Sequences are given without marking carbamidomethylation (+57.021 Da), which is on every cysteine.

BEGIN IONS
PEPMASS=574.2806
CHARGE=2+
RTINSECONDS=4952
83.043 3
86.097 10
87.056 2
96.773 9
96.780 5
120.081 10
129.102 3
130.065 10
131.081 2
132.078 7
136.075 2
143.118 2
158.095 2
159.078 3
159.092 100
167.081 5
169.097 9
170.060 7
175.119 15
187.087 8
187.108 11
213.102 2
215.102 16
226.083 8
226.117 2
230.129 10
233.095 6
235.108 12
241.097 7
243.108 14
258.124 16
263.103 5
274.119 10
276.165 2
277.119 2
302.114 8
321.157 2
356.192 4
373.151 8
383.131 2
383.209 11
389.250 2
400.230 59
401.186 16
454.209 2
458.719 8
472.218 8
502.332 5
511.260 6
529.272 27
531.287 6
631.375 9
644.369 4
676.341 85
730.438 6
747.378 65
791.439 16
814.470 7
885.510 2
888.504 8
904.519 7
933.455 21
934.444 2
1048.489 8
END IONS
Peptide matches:
1. VDWAFEPQR	99%
Modified residues: none
Formula: C53H74N14O15
Calculated mass: 1146.5458 Da
Precursor error: +0.7 ppm
Share of listed intensity explained: 68%
From protein: Enterobactin synthase component B (entB, P0ADI5)
Protein positions: 22-30
Taxon: Escherichia coli
Observed mass: 1146.547 Da
Order not fixed by the main ion series: P7-Q8
Peak annotations:
- 120.081: imm. F
- 159.092: imm. W
- 175.119: y1+
- 187.108: a2+
- 215.102: b2+
- 226.117: internal-PQ
- 230.129: internal-WA-CO
- 258.124: internal-WA
- 274.119: internal-DW-CO
- 277.119: internal-FE
- 302.114: internal-DW
- 373.151: internal-DWA
- 400.230: y3+
- 401.186: b3+
- 454.209: b4-H2O+
- 458.719: y7-NH3++
- 472.218: b4+
- 511.260: y4-H2O+
- 529.272: y4+
- 676.341: y5+
- 747.378: y6+
- 933.455: y7+
- 1048.489: y8+

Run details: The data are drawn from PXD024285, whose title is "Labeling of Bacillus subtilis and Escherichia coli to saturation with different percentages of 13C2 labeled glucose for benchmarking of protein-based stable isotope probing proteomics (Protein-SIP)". Species in the dataset: Escherichia coli and Bacillus subtilis subsp. subtilis 6051-HGW. Sample conditions: strain: K12; material: cells; medium: M9 minimal medium with glucose; treatment: glucose-2-13C labeling; dose: 0% 13C2 glucose (natural abundance). The peptides result from digestion with trypsin. For these measurements the instrument was Q Exactive Plus and fragmentation was done by HCD.